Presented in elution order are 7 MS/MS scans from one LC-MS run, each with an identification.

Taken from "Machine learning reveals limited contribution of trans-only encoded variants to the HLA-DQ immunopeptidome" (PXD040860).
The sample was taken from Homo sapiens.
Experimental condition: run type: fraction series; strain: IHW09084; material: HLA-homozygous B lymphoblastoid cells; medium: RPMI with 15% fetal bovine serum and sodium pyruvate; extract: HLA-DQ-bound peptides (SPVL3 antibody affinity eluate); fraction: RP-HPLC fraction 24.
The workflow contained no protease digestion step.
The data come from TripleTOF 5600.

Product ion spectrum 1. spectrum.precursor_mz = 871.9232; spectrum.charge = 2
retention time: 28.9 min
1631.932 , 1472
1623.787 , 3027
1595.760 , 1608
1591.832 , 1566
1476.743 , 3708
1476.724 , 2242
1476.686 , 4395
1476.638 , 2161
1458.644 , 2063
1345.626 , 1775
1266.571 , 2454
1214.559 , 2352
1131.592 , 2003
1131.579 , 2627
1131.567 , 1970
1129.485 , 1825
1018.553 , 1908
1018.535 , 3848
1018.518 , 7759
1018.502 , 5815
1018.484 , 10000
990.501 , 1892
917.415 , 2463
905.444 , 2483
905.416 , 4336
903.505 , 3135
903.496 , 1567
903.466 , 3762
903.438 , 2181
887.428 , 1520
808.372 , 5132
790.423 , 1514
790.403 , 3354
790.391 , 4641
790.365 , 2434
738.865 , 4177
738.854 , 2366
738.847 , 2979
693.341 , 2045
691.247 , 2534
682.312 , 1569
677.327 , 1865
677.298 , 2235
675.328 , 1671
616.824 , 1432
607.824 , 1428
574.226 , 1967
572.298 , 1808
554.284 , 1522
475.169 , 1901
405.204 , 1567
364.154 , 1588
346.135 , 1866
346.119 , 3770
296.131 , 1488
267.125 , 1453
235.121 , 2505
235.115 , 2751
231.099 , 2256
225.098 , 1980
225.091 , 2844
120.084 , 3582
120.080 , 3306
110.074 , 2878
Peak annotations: 110.074 (imm H), 120.080 (imm F), 364.154 (y3-H2O), 554.284 (b5-H2O), 572.298 (b5), 607.824 (b11-H2O^2), 616.824 (b11^2), 738.865 (b13^2), 790.403 (b7), 903.496 (b8), 1018.518 (b9), 1131.592 (b10), 1476.724 (b13), 1623.787 (b14)
Proposed sequence: IPHSHAFIDLTEDFT
P(correct): 99%
Competing matches: none in contention
Matched intensity: 22% | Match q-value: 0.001 | Order not fixed by the main ion series: I1-H5, A6-F7, E12-D13

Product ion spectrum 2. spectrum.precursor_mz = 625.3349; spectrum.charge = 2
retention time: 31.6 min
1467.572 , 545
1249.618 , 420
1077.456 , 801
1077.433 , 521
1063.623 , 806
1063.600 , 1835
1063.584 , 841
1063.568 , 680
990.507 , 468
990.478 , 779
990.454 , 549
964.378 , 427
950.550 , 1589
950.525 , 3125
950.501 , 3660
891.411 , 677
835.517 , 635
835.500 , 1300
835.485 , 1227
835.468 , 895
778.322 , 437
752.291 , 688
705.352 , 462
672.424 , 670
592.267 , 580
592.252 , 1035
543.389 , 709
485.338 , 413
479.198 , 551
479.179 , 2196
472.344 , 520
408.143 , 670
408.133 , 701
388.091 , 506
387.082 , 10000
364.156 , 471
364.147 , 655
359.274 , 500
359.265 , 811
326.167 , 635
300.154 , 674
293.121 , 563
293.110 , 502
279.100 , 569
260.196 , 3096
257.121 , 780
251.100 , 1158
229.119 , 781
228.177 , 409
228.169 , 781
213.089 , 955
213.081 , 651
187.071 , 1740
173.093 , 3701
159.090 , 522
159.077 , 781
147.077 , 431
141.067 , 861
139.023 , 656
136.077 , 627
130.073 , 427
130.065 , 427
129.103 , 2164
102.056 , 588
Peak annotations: 102.056 (imm E), 136.077 (imm Y), 159.077 (a2), 187.071 (b2), 260.196 (y2), 300.154 (b3), 359.265 (y3), 364.147 (int YEA), 472.344 (y4), 479.179 (int DYEA), 543.389 (y5), 672.424 (y6), 778.322 (b7), 835.485 (y7), 891.411 (b8), 950.525 (y8), 990.478 (b9), 1063.600 (y9)
Proposed sequence: GEIDYEAIVKL
P(correct): 99%
Competing matches: none in contention
Matched intensity: 31% | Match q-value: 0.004 | Order not fixed by the main ion series: G1-E2, K10-L11

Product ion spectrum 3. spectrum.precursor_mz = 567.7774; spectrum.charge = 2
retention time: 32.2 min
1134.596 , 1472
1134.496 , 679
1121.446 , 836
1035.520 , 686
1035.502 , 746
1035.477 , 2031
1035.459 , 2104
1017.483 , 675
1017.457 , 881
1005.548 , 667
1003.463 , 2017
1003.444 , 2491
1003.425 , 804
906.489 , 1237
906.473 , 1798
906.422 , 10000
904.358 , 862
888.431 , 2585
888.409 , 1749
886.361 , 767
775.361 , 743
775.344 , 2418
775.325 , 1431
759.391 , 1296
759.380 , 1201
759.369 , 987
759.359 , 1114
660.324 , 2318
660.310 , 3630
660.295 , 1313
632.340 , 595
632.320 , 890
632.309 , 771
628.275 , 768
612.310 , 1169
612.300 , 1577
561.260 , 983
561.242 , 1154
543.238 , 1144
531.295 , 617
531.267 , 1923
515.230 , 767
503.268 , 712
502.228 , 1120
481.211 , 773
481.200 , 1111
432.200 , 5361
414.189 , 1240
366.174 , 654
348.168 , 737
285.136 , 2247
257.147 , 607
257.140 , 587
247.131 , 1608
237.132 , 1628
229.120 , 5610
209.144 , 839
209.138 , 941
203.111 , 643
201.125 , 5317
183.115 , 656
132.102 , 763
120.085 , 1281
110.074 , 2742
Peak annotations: 110.074 (imm H), 132.102 (y1), 201.125 (a2), 229.120 (b2), 247.131 (y2), 257.140 (int FH-CO), 285.136 (int FH), 348.168 (int HVE-H2O), 366.174 (int HVE), 432.200 (int FFH), 502.228 (b8^2), 561.242 (int EFFH), 612.300 (y5), 632.320 (a5), 660.310 (b5), 759.369 (y6), 759.380 (b6), 888.431 (b7), 906.422 (y7), 1003.444 (b8), 1017.457 (y8-H2O), 1035.477 (y8)
Proposed sequence: VEFFHVEDL
P(correct): 99%
Competing matches: none in contention
Matched intensity: 54% | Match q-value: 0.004 | Order not fixed by the main ion series: none

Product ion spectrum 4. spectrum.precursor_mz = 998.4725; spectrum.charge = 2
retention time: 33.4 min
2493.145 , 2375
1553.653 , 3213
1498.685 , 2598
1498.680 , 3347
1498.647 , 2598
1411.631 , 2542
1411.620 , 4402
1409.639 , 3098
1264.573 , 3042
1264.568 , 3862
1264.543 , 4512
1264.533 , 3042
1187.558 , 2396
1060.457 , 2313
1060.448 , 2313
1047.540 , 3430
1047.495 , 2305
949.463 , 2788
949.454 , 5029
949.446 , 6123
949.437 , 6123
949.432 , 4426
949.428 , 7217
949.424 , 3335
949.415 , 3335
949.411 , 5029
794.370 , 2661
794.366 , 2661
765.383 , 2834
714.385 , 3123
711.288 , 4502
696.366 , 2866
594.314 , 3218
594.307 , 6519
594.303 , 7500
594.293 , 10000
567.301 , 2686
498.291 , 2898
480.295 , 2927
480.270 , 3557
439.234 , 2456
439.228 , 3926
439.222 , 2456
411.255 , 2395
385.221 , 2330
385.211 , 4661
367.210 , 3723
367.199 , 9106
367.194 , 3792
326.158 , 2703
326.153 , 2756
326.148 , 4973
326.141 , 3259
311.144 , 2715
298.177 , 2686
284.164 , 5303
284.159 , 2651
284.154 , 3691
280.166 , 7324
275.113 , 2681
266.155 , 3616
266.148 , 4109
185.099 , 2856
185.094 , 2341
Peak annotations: 185.094 (b2), 266.148 (b3-H2O), 280.166 (int PVT-H2O), 284.159 (b3), 298.177 (int PVT), 326.148 (int PNN), 367.199 (b4-H2O), 385.211 (b4), 439.228 (int PNNI), 498.291 (b5), 594.303 (y5), 714.385 (b7-H2O), 949.437 (y8), 1047.495 (b9), 1060.457 (y9-H2O), 1264.568 (y10), 1411.631 (y11), 1498.647 (y12)
Proposed sequence: SPVTLSFWEPEEPNNIH
P(correct): 99%
Competing matches: none in contention
Matched intensity: 31% | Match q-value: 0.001 | Order not fixed by the main ion series: S1-P2, W8-E9, P10-E12, P13-H17

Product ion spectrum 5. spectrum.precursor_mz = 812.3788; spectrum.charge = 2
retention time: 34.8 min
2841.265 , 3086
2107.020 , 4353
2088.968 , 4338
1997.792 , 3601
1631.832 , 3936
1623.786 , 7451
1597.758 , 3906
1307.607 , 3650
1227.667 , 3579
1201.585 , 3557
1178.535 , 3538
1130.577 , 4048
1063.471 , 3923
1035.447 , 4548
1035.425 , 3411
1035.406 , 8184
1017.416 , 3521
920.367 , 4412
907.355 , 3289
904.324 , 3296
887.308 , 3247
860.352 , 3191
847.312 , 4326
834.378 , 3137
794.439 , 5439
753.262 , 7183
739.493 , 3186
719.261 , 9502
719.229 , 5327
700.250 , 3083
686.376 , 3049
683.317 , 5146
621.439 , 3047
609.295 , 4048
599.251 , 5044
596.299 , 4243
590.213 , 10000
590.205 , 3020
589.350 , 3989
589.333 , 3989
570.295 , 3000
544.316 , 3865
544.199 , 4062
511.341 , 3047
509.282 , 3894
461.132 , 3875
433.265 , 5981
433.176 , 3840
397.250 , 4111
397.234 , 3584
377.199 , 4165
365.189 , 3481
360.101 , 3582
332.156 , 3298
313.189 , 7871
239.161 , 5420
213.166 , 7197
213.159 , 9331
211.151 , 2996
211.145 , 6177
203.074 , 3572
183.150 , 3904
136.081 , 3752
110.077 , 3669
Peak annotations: 213.159 (b2), 589.333 (b5), 920.367 (y8-H2O), 1017.416 (y9-H2O), 1035.425 (y9), 1178.535 (b10)
Proposed sequence: LVVNYPFDDDEQGL
P(correct): 90%
Competing matches: none in contention
Matched intensity: 10% | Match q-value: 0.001 | Order not fixed by the main ion series: L1-V2, V3-Y5, P6-D10, E11-L14

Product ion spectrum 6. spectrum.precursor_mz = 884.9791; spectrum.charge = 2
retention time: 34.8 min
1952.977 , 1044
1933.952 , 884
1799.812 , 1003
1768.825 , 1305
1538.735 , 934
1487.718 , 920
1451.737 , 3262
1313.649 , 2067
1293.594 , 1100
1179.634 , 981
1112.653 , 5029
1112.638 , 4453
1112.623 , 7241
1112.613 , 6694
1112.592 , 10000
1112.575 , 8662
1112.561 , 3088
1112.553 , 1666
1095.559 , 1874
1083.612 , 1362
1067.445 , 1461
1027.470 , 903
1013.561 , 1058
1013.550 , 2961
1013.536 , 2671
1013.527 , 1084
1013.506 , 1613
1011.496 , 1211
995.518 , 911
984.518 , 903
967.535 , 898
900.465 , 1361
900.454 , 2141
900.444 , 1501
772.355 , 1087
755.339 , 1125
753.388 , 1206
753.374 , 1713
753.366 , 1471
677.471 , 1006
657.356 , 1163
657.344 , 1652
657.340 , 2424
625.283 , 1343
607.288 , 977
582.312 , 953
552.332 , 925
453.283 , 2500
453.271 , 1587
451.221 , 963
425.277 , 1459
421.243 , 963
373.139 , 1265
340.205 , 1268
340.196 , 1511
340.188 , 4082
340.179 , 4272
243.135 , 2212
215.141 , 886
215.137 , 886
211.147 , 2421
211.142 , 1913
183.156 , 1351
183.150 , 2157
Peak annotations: 453.283 (b4), 657.344 (y6), 753.388 (b7), 900.454 (b8), 995.518 (b9-H2O), 1013.536 (b9), 1112.613 (b10)
Proposed sequence: KPINNADFIVPIEIEG
P(correct): 90%
Competing matches: none in contention
Matched intensity: 13% | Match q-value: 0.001 | Order not fixed by the main ion series: K1-N4, N5-D7, P11-G16

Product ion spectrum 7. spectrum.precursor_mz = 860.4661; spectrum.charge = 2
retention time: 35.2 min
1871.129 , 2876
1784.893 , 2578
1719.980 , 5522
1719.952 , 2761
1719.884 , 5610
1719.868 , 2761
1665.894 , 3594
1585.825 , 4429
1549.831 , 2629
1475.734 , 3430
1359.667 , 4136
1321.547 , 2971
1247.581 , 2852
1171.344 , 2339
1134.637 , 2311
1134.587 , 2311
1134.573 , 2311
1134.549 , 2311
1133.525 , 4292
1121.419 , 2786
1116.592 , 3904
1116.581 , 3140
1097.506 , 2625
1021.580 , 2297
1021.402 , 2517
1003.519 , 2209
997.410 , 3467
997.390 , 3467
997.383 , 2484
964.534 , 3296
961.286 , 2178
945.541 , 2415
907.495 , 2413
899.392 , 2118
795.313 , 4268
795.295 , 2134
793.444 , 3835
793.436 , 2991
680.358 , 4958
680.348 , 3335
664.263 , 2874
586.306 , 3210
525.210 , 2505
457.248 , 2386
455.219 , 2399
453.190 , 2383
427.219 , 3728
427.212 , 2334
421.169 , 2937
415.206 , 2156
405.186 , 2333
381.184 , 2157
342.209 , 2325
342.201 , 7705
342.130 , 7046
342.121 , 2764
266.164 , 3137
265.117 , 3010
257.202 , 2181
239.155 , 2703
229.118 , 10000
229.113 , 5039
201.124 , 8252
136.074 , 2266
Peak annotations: 201.124 (a2), 229.118 (b2), 342.201 (b3), 586.306 (y5), 964.534 (y8), 1003.519 (b8-H2O), 1134.637 (b9), 1475.734 (b12)
Proposed sequence: EVILWDHKIPEDIL
P(correct): 90%
Competing matches: none in contention
Matched intensity: 19% | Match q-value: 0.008 | Order not fixed by the main ion series: E1-V2, L4-D6, H7-I9, P10-D12